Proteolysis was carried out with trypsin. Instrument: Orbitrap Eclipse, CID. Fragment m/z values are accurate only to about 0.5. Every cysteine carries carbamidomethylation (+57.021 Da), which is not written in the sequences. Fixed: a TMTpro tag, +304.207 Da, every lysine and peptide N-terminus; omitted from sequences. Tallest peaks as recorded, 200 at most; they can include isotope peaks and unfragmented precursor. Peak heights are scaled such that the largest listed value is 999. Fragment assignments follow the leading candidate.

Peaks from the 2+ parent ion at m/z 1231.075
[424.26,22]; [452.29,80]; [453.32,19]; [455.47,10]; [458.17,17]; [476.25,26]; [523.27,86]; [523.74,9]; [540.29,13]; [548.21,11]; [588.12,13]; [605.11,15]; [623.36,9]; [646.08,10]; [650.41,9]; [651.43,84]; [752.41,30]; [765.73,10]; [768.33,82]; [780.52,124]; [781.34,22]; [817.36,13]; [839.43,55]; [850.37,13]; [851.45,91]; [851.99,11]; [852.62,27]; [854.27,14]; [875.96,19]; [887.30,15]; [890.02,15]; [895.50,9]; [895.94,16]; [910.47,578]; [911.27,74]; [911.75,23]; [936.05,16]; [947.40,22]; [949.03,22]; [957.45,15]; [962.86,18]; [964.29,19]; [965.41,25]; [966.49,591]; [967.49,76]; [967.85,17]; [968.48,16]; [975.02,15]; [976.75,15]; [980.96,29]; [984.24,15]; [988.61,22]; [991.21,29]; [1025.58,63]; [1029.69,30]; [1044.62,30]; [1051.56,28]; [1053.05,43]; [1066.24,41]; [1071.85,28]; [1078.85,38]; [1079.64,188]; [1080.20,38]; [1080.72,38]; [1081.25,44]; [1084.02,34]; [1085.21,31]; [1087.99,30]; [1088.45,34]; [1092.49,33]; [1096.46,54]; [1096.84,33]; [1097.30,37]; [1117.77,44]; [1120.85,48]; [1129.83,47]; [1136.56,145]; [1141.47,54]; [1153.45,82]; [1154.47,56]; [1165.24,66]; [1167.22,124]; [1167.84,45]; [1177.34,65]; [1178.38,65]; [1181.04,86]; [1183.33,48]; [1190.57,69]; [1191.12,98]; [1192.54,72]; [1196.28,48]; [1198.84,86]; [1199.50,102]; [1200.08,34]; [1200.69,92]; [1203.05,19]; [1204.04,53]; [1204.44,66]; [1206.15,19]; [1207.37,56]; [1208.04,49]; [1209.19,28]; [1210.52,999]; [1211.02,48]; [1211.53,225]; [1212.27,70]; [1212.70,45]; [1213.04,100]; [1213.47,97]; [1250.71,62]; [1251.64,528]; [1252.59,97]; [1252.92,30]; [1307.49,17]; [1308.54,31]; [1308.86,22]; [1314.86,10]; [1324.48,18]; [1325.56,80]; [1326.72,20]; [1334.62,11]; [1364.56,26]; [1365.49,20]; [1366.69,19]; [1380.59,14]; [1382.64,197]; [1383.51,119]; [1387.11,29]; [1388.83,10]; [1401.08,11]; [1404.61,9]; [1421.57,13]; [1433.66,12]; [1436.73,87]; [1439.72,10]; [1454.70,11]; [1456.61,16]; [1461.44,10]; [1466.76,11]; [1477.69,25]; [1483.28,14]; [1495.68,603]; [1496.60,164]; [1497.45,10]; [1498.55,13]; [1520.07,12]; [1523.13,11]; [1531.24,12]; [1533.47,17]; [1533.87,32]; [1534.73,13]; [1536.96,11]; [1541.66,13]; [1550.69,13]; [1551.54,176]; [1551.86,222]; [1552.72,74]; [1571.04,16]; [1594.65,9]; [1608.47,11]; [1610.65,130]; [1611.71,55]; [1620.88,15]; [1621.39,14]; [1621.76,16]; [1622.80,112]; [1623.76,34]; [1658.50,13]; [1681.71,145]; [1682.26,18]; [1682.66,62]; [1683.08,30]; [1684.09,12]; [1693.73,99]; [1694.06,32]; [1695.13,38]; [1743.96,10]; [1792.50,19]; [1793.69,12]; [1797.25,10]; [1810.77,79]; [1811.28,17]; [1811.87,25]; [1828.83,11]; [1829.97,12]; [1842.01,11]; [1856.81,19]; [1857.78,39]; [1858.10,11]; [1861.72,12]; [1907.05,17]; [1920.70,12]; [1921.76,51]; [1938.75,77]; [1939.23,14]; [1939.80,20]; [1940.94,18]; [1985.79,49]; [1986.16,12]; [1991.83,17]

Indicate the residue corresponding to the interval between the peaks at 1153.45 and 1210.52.
The interval measures 57.07 and matches glycine (G), residue mass 57.02.

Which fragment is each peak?
476.25 y4 | 768.33 y6 | 839.43 y7 | 910.47 y8 | 1025.58 y9 | 1096.46 y10 | 1153.45 y11 | 1210.52 y12 | 1325.56 y13 | 1382.64 y14 | 1495.68 y15 | 1610.65 y16 | 1681.71 y17 | 1810.77 y18 | 1938.75 y19 | 452.29 b1 | 523.27 b2 | 651.43 b3 | 780.52 b4 | 851.45 b5 | 966.49 b6 | 1079.64 b7 | 1136.56 b8 | 1251.64 b9 | 1436.73 b12 | 1551.86 b13 | 1622.80 b14 | 1693.73 b15 | 1192.54 y12-18 | 1364.56 y14-18 | 1477.69 y15-18 | 1921.76 y19-17 | 424.26 a1 | 752.41 a4 | 1051.56 a7 | 453.32 b1 iso1 | 781.34 b4 iso1 | 967.49 b6 iso1 | 1154.47 y11 iso1 | 1252.59 b9 iso1 | 1326.72 y13 iso1 | 1383.51 y14 iso1 | 1496.60 y15 iso1 | 1552.72 b13 iso1 | 1611.71 y16 iso1 | 1623.76 b14 iso1

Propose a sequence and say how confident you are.
FAQEADLGDGGADAAYEEATR [99%]